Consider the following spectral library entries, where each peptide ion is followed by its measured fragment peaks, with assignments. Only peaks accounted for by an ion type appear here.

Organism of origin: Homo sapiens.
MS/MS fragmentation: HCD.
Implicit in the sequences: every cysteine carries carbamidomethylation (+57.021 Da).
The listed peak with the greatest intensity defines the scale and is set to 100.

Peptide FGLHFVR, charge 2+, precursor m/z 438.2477
mz:110.072 int:29 = imm. H, mz:120.081 int:52 = imm. F, mz:158.093 int:1 = y1-17, mz:175.119 int:27 = y1, mz:177.102 int:5 = a2,
mz:205.097 int:23 = b2, mz:223.155 int:2 = int. LH-28, mz:251.150 int:9 = int. LH, mz:257.139 int:3 = int. HF-28, mz:274.187 int:19 = y2,
mz:279.661 int:100 = y4^2, mz:285.135 int:7 = int. HF, mz:300.170 int:2 = b3-18, mz:308.171 int:8 = int. GLH, mz:336.203 int:21 = y5^2,
mz:364.714 int:36 = y6^2, mz:398.219 int:1 = int. LHF, mz:404.230 int:2 = y3-17, mz:421.255 int:75 = y3, mz:427.244 int:10 = a4,
mz:455.242 int:7 = b4, mz:541.288 int:5 = y4-17, mz:558.314 int:84 = y4, mz:574.309 int:2 = a5, mz:602.311 int:5 = b5,
mz:671.399 int:17 = y5, mz:728.419 int:33 = y6
P(correct): 99%